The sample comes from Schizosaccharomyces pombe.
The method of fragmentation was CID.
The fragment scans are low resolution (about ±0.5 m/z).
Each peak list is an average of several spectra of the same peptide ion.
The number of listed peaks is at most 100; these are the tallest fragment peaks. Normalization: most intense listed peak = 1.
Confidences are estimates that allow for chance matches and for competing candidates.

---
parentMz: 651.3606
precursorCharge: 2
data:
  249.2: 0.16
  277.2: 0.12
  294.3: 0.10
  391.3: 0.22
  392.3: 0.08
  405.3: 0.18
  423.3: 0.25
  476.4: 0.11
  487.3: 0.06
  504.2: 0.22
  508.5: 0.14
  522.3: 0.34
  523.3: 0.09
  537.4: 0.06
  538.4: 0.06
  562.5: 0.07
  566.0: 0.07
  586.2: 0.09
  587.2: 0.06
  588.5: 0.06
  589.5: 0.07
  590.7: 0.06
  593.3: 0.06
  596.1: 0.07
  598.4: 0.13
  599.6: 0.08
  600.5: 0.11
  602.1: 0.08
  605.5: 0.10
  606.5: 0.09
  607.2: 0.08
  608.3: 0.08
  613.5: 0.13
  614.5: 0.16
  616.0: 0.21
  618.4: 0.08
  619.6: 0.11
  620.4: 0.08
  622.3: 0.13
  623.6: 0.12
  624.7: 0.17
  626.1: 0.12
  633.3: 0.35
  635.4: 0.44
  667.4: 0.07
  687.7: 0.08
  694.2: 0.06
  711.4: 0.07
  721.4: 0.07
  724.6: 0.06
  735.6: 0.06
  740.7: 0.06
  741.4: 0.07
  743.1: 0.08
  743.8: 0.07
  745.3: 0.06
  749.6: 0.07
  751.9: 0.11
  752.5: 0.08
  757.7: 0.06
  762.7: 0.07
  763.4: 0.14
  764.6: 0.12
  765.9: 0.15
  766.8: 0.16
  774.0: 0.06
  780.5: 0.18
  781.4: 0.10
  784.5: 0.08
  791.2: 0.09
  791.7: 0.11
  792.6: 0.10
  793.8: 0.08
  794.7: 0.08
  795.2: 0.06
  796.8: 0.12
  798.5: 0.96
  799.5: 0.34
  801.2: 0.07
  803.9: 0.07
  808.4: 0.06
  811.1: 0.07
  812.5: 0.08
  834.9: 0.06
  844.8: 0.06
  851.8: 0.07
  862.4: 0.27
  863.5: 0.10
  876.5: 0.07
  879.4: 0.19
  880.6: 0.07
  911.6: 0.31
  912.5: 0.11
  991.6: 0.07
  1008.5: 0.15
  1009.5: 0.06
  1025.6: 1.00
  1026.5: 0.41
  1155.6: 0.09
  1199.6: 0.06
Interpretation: LYNLYLVEFK, 0.99
PTMs: none
Calculated mass: 1300.7067 Da
Bonds covered: 8 of 9
Source protein: Uncharacterized protein PB7E8.02 (SPBPB7E8.02, Q9C0V4)
Location: 555-564
Organism: Schizosaccharomyces pombe
Order taken from the database: L1-Y2
Peak assignments:
* 294.3 = y2
* 423.3 = y3
* 522.3 = y4
* 635.4 = y5
* 798.5 = y6
* 911.6 = y7
* 1025.6 = y8
* 277.2 = b2
* 391.3 = b3
* 667.4 = b5
* 780.5 = b6
* 879.4 = b7
* 1008.5 = b8
* 1155.6 = b9
* 618.4 = y5-NH3
* 487.3 = b4-NH3
* 763.4 = b6-NH3
* 991.6 = b8-NH3
* 249.2 = a2
* 476.4 = a4
* 752.5 = a6
* 392.3 = b3 isotope
* 523.3 = y4 isotope
* 799.5 = y6 isotope
* 880.6 = b7 isotope
* 912.5 = y7 isotope
* 1009.5 = b8 isotope
* 1026.5 = y8 isotope